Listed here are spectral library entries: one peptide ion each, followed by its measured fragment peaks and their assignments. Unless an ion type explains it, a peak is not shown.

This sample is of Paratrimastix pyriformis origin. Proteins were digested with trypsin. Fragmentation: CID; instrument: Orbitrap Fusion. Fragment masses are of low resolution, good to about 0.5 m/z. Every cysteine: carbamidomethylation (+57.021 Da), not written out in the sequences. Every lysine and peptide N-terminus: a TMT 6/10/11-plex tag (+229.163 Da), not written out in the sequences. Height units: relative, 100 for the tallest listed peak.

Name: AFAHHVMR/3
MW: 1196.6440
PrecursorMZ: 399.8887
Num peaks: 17
158.1 4 y1-NH3+
175.2 18 y1+
271.7 100 y4++
306.4 30 y2+
328.8 23 b4++
340.3 15 y5++
393.9 28 precursor-H2O+++
405.2 27 y3+
406.3 6 y3+ M+1
446.8 17 b6++
448.3 4 b2+
512.4 15 b7++
519.3 42 b3+
520.4 13 b3+ M+1
542.3 48 y4+
543.5 7 y4+ M+1
656.5 73 b4+
Match probability: 99%

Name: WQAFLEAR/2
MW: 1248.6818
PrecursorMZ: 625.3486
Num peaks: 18
229.2 5 y2-NH3+
246.2 51 y2+
388.3 5 a1+
416.3 11 b1+
488.2 3 y4+
544.3 9 b2+
587.5 3 a3+
615.4 15 b3+
616.6 17 precursor-H2O++
635.4 7 y5+
706.4 10 y6+
762.4 22 b4+
817.4 3 y7-NH3+
834.5 20 y7+
875.6 25 b5+
976.7 5 a6+
1004.7 100 b6+
1075.6 12 b7+
Match probability: 99%

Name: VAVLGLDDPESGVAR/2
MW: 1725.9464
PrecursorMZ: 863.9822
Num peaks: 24
301.3 3 a1+
329.2 5 b1+
400.3 9 b2+
489.3 10 y5+
499.3 14 b3+
500.2 2 b3+ M+1
612.4 13 b4+
669.5 6 b5+
697.3 3 y7-H2O+
715.3 100 y7+
716.4 8 y7+ M+1
782.4 6 b6+
830.5 16 y8+
855.0 7 precursor-H2O++
897.5 18 b7+
945.3 2 y9+
1012.6 75 b8+
1013.5 12 b8+ M+1
1115.7 15 y11+
1228.6 12 y12+
1238.8 5 b10+
1327.8 5 y13+
1398.8 9 y14+
1552.8 2 b14+
Match probability: 99%

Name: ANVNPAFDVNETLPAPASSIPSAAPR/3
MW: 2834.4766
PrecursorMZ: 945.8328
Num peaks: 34
272.2 7 y2+
343.3 12 y3+
514.3 4 b3+
527.5 11 y11++
579.4 10 b9++
598.3 53 y6+
599.3 14 y6+ M+1
611.5 38 y13++
628.4 13 b4+
629.4 3 b4+ M+1
701.1 34 b11++
711.4 4 y7+
751.6 25 b12++
796.4 8 b6+
798.7 48 y8+
808.2 30 b13++
885.5 6 y9+
892.0 4 b15++
1053.6 18 y11+
1054.8 14 y11+ M+1
1058.6 5 b8+
1157.7 15 b9+
1158.8 10 b9+ M+1
1221.8 100 y13+
1222.7 69 y13+ M+1
1271.7 2 b10+
1334.8 3 y14+
1400.7 3 b11+
1501.8 4 b12+
1502.9 3 b12+ M+1
1614.9 31 b13+
1615.9 30 b13+ M+1
1782.9 6 b15+
1783.9 7 b15+ M+1
Match probability: 99%